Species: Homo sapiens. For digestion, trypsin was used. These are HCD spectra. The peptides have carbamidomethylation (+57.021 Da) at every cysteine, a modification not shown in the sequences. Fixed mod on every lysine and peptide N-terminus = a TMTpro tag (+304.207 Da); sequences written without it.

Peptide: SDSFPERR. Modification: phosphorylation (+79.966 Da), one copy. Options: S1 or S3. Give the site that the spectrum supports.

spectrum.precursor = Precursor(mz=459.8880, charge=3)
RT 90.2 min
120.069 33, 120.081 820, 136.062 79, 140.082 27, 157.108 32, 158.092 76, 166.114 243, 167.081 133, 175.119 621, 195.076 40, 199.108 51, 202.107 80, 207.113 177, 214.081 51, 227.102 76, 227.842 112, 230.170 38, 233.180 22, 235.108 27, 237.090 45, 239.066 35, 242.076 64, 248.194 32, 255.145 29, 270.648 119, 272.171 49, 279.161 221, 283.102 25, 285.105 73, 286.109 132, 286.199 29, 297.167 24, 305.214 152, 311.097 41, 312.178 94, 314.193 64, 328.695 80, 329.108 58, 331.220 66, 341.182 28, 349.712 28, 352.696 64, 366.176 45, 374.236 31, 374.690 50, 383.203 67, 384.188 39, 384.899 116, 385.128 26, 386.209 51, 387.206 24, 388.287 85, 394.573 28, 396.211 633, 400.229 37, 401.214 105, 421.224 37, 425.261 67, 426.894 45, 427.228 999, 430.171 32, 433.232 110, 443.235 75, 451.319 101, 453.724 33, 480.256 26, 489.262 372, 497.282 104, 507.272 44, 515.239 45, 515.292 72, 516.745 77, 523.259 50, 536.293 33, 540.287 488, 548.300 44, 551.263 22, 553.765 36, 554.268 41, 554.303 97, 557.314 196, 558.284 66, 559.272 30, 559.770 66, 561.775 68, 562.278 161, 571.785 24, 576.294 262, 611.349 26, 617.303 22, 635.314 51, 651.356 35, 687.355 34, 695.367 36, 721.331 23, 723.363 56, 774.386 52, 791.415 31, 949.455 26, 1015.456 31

The assignment to S1 agrees with y6²⁺ at 396.211, y7²⁺ at 453.724 and y6 at 791.415, while the assignment to S3 does not. The location is S1: S[Phospho]DSFPERR.

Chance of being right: 99%
Fragment matches: 175.119 = y1 | 331.220 = y2 | 166.114 = y2²⁺ | 557.314 = y4 | 279.161 = y4²⁺ | 352.696 = y5²⁺ | 791.415 = y6 | 396.211 = y6²⁺ | 453.724 = y7²⁺ | 157.108 = y1-H2O | 158.092 = y1-NH3 | 314.193 = y2-NH3 | 443.235 = y3-NH3 | 540.287 = y4-NH3 | 270.648 = y4-NH3²⁺ | 687.355 = y5-NH3 | 774.386 = y6-NH3 | 387.206 = y6-H2O²⁺ | 489.262 = b2-H3PO4 | 576.294 = b3-H3PO4 | 723.363 = b4-H3PO4 | 949.455 = b6-H3PO4 | 427.228 = precursor-H3PO4³⁺ | 199.108 = internal-PE-CO | 207.113 = internal-SF-CO | 227.102 = internal-PE | 235.108 = internal-SF | 383.203 = internal-PER | 120.081 = F immonium | 305.214 = tag ion